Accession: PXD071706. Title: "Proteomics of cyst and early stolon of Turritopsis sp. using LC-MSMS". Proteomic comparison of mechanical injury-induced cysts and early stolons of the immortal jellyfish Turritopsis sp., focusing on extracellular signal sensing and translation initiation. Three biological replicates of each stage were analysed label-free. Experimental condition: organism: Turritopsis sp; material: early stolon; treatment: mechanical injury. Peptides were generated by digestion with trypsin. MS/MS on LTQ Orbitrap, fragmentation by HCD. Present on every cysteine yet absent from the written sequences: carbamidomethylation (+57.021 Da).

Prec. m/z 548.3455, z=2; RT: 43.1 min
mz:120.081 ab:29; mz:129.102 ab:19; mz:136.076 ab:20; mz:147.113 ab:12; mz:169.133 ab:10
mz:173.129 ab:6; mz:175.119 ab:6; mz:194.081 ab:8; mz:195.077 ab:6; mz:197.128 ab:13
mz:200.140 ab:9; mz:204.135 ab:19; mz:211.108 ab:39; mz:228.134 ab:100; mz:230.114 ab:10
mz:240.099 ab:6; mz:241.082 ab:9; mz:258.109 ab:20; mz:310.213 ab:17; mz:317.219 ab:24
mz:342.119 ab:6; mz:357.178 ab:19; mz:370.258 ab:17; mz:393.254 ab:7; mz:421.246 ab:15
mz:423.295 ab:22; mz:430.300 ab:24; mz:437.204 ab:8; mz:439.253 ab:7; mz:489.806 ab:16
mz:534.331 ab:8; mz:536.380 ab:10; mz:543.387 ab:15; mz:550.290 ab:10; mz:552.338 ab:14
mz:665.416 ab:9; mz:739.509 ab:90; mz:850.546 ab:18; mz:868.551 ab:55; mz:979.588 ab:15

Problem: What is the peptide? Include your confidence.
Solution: VQEPVLLLGK
Confidence in the match: high
Alternative assignments: none

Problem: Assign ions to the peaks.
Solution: y1 = 147.113, y2 = 204.135, y3 = 317.219, y4 = 430.300, y5 = 543.387, y7 = 739.509, y7++ = 370.258, y8 = 868.551, b2 = 228.134, b3 = 357.178, y1-H2O = 129.102, y8-H2O = 850.546, y9-NH3 = 979.588, y9-H2O++ = 489.806, b2-NH3 = 211.108, b4-NH3 = 437.204, a2 = 200.140, PV-CO internal = 169.133, PV internal = 197.128, QE-CO internal = 230.114, QE-H2O internal = 240.099, QE internal = 258.109, PVL internal = 310.213, PVLL internal = 423.295, EPVL internal = 439.253, PVLLL internal = 536.380

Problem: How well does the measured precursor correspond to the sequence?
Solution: Referenced to the computed m/z of 548.3422, the error is +5.9 ppm.

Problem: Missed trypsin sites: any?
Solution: It has none.